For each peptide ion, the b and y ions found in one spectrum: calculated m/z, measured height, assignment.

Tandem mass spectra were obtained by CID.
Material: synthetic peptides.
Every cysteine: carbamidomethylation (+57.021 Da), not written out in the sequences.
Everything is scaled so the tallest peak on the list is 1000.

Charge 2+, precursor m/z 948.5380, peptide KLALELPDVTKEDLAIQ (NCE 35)
313.223 / 10 b3
331.198 / 4 y3
426.307 / 38 b4
444.282 / 13 y4
459.251 / 1 y8++
490.295 / 1 b9++
555.350 / 90 b5
559.309 / 5 y5
566.298 / 1 y10++
604.866 / 4 b11++
668.434 / 429 b6
669.387 / 159 b12++
671.367 / 22 y12++
688.351 / 10 y6
726.901 / 30 b13++
735.888 / 8 y13++
765.487 / 25 b7
783.443 / 116 b14++
792.430 / 5 y14++
816.446 / 31 y7
818.961 / 337 b15++
827.949 / 6 y15++
875.503 / 1000 b16++
880.514 / 86 b8
884.491 / 25 y16++
917.494 / 85 y8
979.582 / 135 b9
1016.562 / 45 y9
1080.630 / 94 b10
1131.589 / 15 y10
1208.725 / 42 b11
1228.642 / 315 y11
1337.767 / 31 b12
1341.726 / 69 y12
1452.794 / 57 b13
1470.769 / 28 y13
1565.879 / 43 b14
1583.853 / 15 y14
1636.916 / 56 b15
1654.890 / 13 y15
1750.000 / 15 b16
1767.974 / 3 y16

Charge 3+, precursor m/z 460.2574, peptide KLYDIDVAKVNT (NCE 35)
203.128 / 1 b3++
231.140 / 1 y4++
234.108 / 14 y2
242.186 / 46 b2
260.642 / 1 b4++
266.658 / 27 y5++
333.177 / 12 y3
373.706 / 145 y7++
374.697 / 362 b6++
405.250 / 47 b3
430.248 / 13 y8++
461.272 / 9 y4
487.761 / 5 y9++
520.277 / 317 b4
523.798 / 25 b9++
532.309 / 789 y5
569.293 / 30 y10++
573.332 / 46 b10++
625.835 / 8 y11++
630.353 / 384 b11++
631.377 / 208 y6
633.361 / 339 b5
746.404 / 63 y7
748.388 / 1000 b6
847.456 / 101 b7
918.493 / 14 b8
974.515 / 1 y9
1046.588 / 3 b9

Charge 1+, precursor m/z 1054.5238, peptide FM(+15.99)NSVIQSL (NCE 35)
295.111 / 23 b2
347.193 / 28 y3
409.154 / 261 b3
460.277 / 97 y4
496.186 / 210 b4
559.345 / 82 y5
595.254 / 630 b5
646.377 / 186 y6
708.339 / 875 b6
760.420 / 257 y7
836.397 / 1000 b7
907.455 / 36 y8
923.429 / 741 b8

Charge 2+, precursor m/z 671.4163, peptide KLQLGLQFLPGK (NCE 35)
204.134 / 39 y2
242.186 / 45 b2
301.187 / 643 y3
327.221 / 7 b6++
345.203 / 1 y6++
370.245 / 26 b3
391.250 / 6 b7++
401.745 / 15 y7++
414.271 / 85 y4
430.255 / 6 y8++
483.329 / 64 b4
486.797 / 7 y9++
521.326 / 11 b9++
540.350 / 52 b5
550.827 / 24 y10++
561.340 / 68 y5
569.853 / 11 b10++
598.364 / 20 b11++
607.369 / 45 y11++
653.434 / 167 b6
689.398 / 54 y6
781.493 / 64 b7
802.482 / 51 y7
859.504 / 288 y8
928.561 / 101 b8
972.588 / 182 y9
1041.646 / 1000 b9
1100.646 / 138 y10
1138.698 / 11 b10
1195.720 / 38 b11
1213.730 / 182 y11

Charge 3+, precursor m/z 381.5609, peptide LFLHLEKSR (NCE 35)
175.119 / 1 y1
195.627 / 2 y3++
256.155 / 1 b4++
261.160 / 87 b2
262.151 / 20 y2
312.697 / 1 b5++
316.690 / 20 y5++
374.244 / 1 b3
385.219 / 15 y6++
390.246 / 12 y3
441.761 / 1000 y7++
484.782 / 3 b8++
511.303 / 8 b4
515.296 / 550 y8++
519.289 / 14 y4
624.387 / 1 b5
632.373 / 25 y5
753.429 / 1 b6
769.432 / 2 y6

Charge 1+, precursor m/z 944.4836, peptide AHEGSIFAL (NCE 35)
338.146 / 40 b3
350.207 / 9 y3
395.167 / 28 b4
463.292 / 8 y4
482.199 / 54 b5
550.324 / 12 y5
595.283 / 349 b6
607.345 / 9 y6
736.388 / 98 y7
742.352 / 652 b7
813.389 / 1000 b8
873.446 / 28 y8

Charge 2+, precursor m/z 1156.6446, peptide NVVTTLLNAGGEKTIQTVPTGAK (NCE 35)
376.219 / 23 y4
414.235 / 9 b4
473.272 / 1000 y5
515.282 / 9 b5
572.340 / 92 y6
628.366 / 58 b6
665.372 / 17 y13++
673.388 / 129 y7
699.883 / 20 b14++
729.402 / 18 y15++
741.451 / 79 b7
756.425 / 10 b15++
786.423 / 37 y16++
801.446 / 162 y8
820.454 / 33 b16++
842.965 / 44 y17++
855.493 / 40 b8
870.978 / 39 b17++
899.507 / 90 y18++
914.531 / 181 y9
920.512 / 8 b18++
926.531 / 215 b9
950.031 / 110 y19++
983.552 / 71 b10
1000.555 / 88 y20++
1015.578 / 205 y10
1019.563 / 16 b20++
1040.573 / 47 b11
1050.089 / 228 y21++
1083.592 / 61 b22++
1099.623 / 110 y22++
1143.673 / 179 y11
1169.616 / 57 b12
1272.716 / 61 y12
1297.711 / 29 b13
1329.737 / 164 y13
1386.759 / 458 y14
1398.759 / 97 b14
1457.796 / 270 y15
1511.843 / 163 b15
1571.839 / 428 y16
1639.901 / 110 b16
1684.923 / 217 y17
1740.949 / 46 b17
1798.007 / 46 y18
1840.017 / 584 b18
1899.055 / 40 y19
1937.070 / 5 b19

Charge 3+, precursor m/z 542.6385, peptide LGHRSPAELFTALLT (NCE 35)
171.113 / 2 b2
233.150 / 30 y2
276.156 / 4 b5++
308.172 / 3 b3
346.234 / 10 y3
360.201 / 32 b7++
417.271 / 3 y4
424.722 / 62 b8++
464.273 / 9 b4
481.264 / 152 b9++
518.318 / 14 y5
551.305 / 5 b5
554.799 / 49 b10++
605.322 / 24 b11++
640.841 / 169 b12++
648.358 / 33 b6
665.387 / 3 y6
697.383 / 864 b13++
719.395 / 20 b7
753.925 / 1000 b14++
756.912 / 14 y14++
778.471 / 2 y7
848.437 / 9 b8
907.513 / 4 y8
961.521 / 5 b9
1108.590 / 1 b10

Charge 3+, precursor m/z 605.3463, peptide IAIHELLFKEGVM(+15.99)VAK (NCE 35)
185.128 / 40 b2
218.139 / 12 b4++
218.150 / 12 y2
232.631 / 11 y4++
282.165 / 6 y5++
298.213 / 16 b3
317.218 / 30 y3
339.203 / 7 b6++
375.197 / 17 y7++
395.745 / 22 b7++
435.271 / 65 b4
439.244 / 78 y8++
464.254 / 36 y4
469.279 / 37 b8++
512.778 / 120 y9++
533.326 / 108 b9++
563.322 / 73 y5
564.314 / 153 b5
569.320 / 154 y10++
597.848 / 132 b10++
620.344 / 157 y6
625.862 / 72 y11++
626.358 / 65 b11++
677.398 / 140 b6
690.384 / 374 y12++
749.386 / 389 y7
749.410 / 389 b13++
758.913 / 1000 y13++
790.482 / 171 b7
798.945 / 83 b14++
815.455 / 413 y14++
834.463 / 151 b15++
850.974 / 393 y15++
877.481 / 66 y8
937.551 / 231 b8
1024.550 / 20 y9
1065.646 / 19 b9
1137.634 / 13 y10
1250.718 / 8 y11
1251.710 / 2 b11
1379.760 / 3 y12
1497.813 / 1 b13